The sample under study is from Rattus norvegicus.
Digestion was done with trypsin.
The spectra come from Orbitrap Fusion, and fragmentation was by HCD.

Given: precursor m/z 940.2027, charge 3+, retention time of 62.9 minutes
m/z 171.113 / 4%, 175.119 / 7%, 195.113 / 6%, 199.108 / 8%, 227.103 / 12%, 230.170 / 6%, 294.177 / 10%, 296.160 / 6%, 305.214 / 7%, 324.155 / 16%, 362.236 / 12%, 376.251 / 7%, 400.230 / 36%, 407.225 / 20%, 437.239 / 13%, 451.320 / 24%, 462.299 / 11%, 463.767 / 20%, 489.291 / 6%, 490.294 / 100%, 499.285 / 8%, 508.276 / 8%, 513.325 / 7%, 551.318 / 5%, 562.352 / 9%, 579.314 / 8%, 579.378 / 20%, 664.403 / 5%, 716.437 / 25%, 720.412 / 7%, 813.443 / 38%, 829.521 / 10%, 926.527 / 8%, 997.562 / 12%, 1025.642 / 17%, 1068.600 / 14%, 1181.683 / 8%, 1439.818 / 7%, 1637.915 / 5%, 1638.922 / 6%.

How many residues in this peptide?
It contains 21 residues.

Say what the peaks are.
451.320 -> y1 +K(+304.21) | 579.378 -> y2 +Q | 716.437 -> y3 +H | 829.521 -> y4 +L | 1025.642 -> y6 +PV | 513.325 -> y6 2+ | 1439.818 -> y10 | 720.412 -> y10 2+ | 1637.915 -> y12 +PT | 362.236 -> b1 +(+304.21)-G | 490.294 -> b2 +Q | 813.443 -> b5 +PPE | 926.527 -> b6 +L | 997.562 -> b7 +A | 1068.600 -> b8 +A | 1181.683 -> b9 +L | 562.352 -> y2-NH3 | 462.299 -> a2 | 171.113 -> int(PT-CO) | 195.113 -> int(PP) | 199.108 -> int(PT) | 227.103 -> int(PE) | 296.160 -> int(PTP) | 324.155 -> int(PPE) | 437.239 -> int(PPEL) | 508.276 -> int(PPELA) | 579.314 -> int(PPELAA) | 305.214 -> cleaved tag | 1638.922 -> y12 isotope

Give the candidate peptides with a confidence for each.
(+304.21)-GQPPELAALPTPESTPVLHQK(+304.21) (very high, 99%)